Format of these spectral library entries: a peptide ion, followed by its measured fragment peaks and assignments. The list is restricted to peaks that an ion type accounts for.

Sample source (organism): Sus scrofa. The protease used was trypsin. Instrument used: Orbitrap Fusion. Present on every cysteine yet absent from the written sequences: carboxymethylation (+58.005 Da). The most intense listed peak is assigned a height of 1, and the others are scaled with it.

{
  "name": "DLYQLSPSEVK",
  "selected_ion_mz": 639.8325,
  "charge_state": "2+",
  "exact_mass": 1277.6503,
  "mz": [1050.547,887.491,870.464,759.432,646.347,559.312,229.120,201.125,147.113,136.076,130.087,129.103],
  "i": [0.28,0.42,0.31,0.87,0.69,0.47,0.20,0.72,0.19,0.72,0.14,1.00],
  "assignment": ["y9","y8","y8-NH3","y7","y6","y5","b2","a2","y1","imm. Y","y1-NH3","y1-H2O"]
}
How sure: 99%